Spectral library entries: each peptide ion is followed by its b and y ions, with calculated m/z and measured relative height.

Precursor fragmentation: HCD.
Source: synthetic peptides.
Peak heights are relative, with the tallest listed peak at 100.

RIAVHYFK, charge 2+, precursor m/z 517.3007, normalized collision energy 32
147.113 ... 45 (y1)
289.182 ... 100 (b5++)
294.181 ... 54 (y2)
341.230 ... 3 (b3)
370.714 ... 71 (b6++)
440.298 ... 27 (b4)
444.248 ... 16 (b7++)
457.245 ... 22 (y3)
577.357 ... 93 (b5)
594.303 ... 6 (y4)
740.420 ... 48 (b6)
887.489 ... 18 (b7)

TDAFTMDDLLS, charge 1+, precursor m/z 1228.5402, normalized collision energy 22
288.119 ... 2 (b3)
435.187 ... 6 (b4)
536.235 ... 8 (b5)
667.276 ... 10 (b6)
693.312 ... 7 (y6)
782.303 ... 14 (b7)
794.360 ... 14 (y7)
897.329 ... 35 (b8)
1010.414 ... 100 (b9)
1012.466 ... 3 (y9)
1123.498 ... 88 (b10)

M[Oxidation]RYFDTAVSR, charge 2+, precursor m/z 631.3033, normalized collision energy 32
175.119 ... 26 (y1)
262.151 ... 7 (y2)
304.144 ... 4 (b2)
361.219 ... 3 (y3)
415.679 ... 3 (b6++)
432.257 ... 6 (y4)
451.197 ... 2 (b7++)
467.207 ... 1 (b3)
479.735 ... 2 (y8++)
533.304 ... 100 (y5)
557.786 ... 10 (y9++)
614.276 ... 6 (b4)
648.331 ... 22 (y6)
729.302 ... 34 (b5)
795.400 ... 25 (y7)
830.350 ... 3 (b6)
901.387 ... 14 (b7)
958.463 ... 46 (y8)
1000.456 ... 8 (b8)
1087.488 ... 3 (b9)

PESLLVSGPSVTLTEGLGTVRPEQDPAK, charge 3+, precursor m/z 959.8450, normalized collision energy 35
147.113 ... 20 (y1)
218.150 ... 15 (y2)
227.103 ... 71 (b2)
314.135 ... 100 (b3)
315.203 ... 76 (y3)
427.219 ... 47 (b4)
430.230 ... 4 (y4)
540.303 ... 25 (b5)
558.288 ... 3 (y5)
639.371 ... 7 (b6)
684.367 ... 3 (y13++)
748.889 ... 1 (y14++)
783.425 ... 1 (b8)
784.384 ... 9 (y7)
799.413 ... 2 (y15++)
855.955 ... 2 (y16++)
880.477 ... 1 (b9)
906.479 ... 4 (y17++)
940.485 ... 6 (y8)
956.013 ... 1 (y18++)
967.509 ... 1 (b10)
999.529 ... 1 (y19++)
1039.553 ... 5 (y9)
1048.055 ... 2 (y20++)
1076.566 ... 2 (y21++)
1120.082 ... 5 (y22++)
1140.601 ... 3 (y10)
1169.616 ... 2 (y23++)
1197.622 ... 17 (y11)
1310.706 ... 4 (y12)
1367.728 ... 18 (y13)
1496.770 ... 10 (y14)
1597.818 ... 16 (y15)
1710.902 ... 6 (y16)
1811.950 ... 9 (y17)
1911.018 ... 1 (y18)

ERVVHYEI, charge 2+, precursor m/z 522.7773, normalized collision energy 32
132.102 ... 4 (y1)
261.145 ... 3 (y2)
286.151 ... 3 (b2)
311.177 ... 62 (b5++)
385.219 ... 3 (b3)
392.709 ... 33 (b6++)
424.208 ... 4 (y3)
457.230 ... 69 (b7++)
458.256 ... 2 (y7++)
484.288 ... 23 (b4)
561.267 ... 4 (y4)
621.347 ... 100 (b5)
759.404 ... 1 (y6)
784.410 ... 13 (b6)
913.453 ... 5 (b7)

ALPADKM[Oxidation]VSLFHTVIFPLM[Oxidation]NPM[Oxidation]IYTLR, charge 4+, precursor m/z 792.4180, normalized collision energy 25
175.119 ... 6 (y1)
185.128 ... 6 (b2)
282.181 ... 2 (b3)
288.203 ... 3 (y2)
389.251 ... 8 (y3)
455.247 ... 100 (y7++)
512.268 ... 14 (y8++)
552.314 ... 15 (y4)
585.786 ... 8 (y9++)
596.324 ... 4 (b16+++)
628.674 ... 8 (b17+++)
663.847 ... 3 (b12++)
665.398 ... 14 (y5)
690.854 ... 11 (y11++)
714.371 ... 6 (b13++)
715.381 ... 6 (b19+++)
743.376 ... 2 (b7)
763.905 ... 8 (b14++)
812.433 ... 9 (y6)
820.447 ... 41 (b15++)
842.444 ... 3 (b8)
893.982 ... 85 (b16++)
909.486 ... 50 (y7)
942.508 ... 4 (b17++)
989.518 ... 4 (y16++)
999.050 ... 31 (b18++)
1023.529 ... 28 (y8)
1072.568 ... 8 (b19++)
1129.589 ... 17 (b20++)
1170.565 ... 8 (y9)
1639.888 ... 2 (b15)

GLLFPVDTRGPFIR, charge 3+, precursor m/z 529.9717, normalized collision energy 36
171.113 ... 16 (b2)
175.119 ... 17 (y1)
218.139 ... 1 (y3++)
266.666 ... 1 (y4++)
284.197 ... 16 (b3)
288.203 ... 1 (y2)
373.227 ... 1 (y6++)
423.751 ... 85 (y7++)
431.265 ... 1 (b4)
435.271 ... 1 (y3)
481.264 ... 9 (y8++)
530.799 ... 9 (y9++)
532.324 ... 2 (y4)
577.322 ... 1 (b11++)
579.325 ... 100 (y10++)
589.346 ... 10 (y5)
652.859 ... 46 (y11++)
709.401 ... 24 (y12++)
843.461 ... 1 (b8)
846.494 ... 1 (y7)
961.521 ... 1 (y8)
1060.590 ... 1 (y9)
1157.643 ... 1 (y10)

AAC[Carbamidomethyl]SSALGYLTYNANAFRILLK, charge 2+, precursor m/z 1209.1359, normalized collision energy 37
143.081 ... 16 (b2)
147.113 ... 11 (y1)
260.197 ... 10 (y2)
303.112 ... 38 (b3)
390.144 ... 6 (b4)
477.176 ... 10 (b5)
486.365 ... 9 (y4)
548.213 ... 17 (b6)
642.466 ... 12 (y5)
789.535 ... 17 (y6)
860.572 ... 13 (y7)
974.615 ... 23 (y8)
1045.652 ... 28 (y9)
1159.695 ... 44 (y10)
1322.758 ... 50 (y11)
1423.806 ... 80 (y12)
1536.890 ... 69 (y13)
1699.953 ... 26 (y14)
1756.974 ... 100 (y15)
1870.058 ... 29 (y16)
1941.096 ... 10 (y17)

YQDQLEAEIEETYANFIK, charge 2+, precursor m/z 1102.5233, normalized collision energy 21
147.113 ... 17 (y1)
260.197 ... 19 (y2)
292.129 ... 36 (b2)
407.156 ... 11 (b3)
407.265 ... 19 (y3)
521.308 ... 21 (y4)
535.215 ... 26 (b4)
592.345 ... 24 (y5)
648.299 ... 50 (b5)
755.409 ... 33 (y6)
777.341 ... 55 (b6)
848.378 ... 32 (b7)
856.456 ... 33 (y7)
977.421 ... 48 (b8)
985.499 ... 43 (y8)
1090.505 ... 35 (b9)
1114.542 ... 100 (y9)
1219.548 ... 23 (b10)
1227.626 ... 67 (y10)
1348.590 ... 16 (b11)
1356.668 ... 42 (y11)
1427.705 ... 78 (y12)
1449.638 ... 11 (b12)
1556.748 ... 62 (y13)
1669.832 ... 27 (y14)
1912.917 ... 21 (y16)

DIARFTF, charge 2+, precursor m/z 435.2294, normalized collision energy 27
166.086 ... 17 (y1)
229.118 ... 10 (b2)
267.134 ... 3 (y2)
300.155 ... 1 (b3)
302.166 ... 1 (b5++)
352.690 ... 1 (b6++)
377.716 ... 1 (y6++)
414.202 ... 1 (y3)
456.257 ... 4 (b4)
570.303 ... 6 (y4)
603.325 ... 4 (b5)
641.341 ... 100 (y5)
704.373 ... 12 (b6)
754.425 ... 1 (y6)

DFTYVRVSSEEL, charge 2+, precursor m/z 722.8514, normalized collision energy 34
132.102 ... 84 (y1)
261.145 ... 15 (y2)
263.103 ... 100 (b2)
364.150 ... 62 (b3)
390.187 ... 3 (y3)
391.695 ... 1 (b6++)
477.219 ... 2 (y4)
527.214 ... 8 (b4)
564.251 ... 2 (y5)
626.282 ... 5 (b5)
782.383 ... 37 (b6)
819.421 ... 57 (y7)
881.452 ... 14 (b7)
918.489 ... 76 (y8)
968.484 ... 29 (b8)
1055.516 ... 16 (b9)
1081.552 ... 78 (y9)
1182.600 ... 72 (y10)
1184.558 ... 54 (b10)
1313.601 ... 22 (b11)

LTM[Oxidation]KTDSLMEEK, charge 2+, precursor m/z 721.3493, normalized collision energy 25
147.113 ... 37 (y1)
276.155 ... 32 (y2)
405.198 ... 16 (y3)
536.238 ... 20 (y4)
614.283 ... 100 (y10++)
664.807 ... 77 (y11++)
706.344 ... 51 (b6)
736.355 ... 13 (y6)
851.382 ... 44 (y7)
952.429 ... 69 (y8)
1080.524 ... 56 (y9)
1227.560 ... 17 (y10)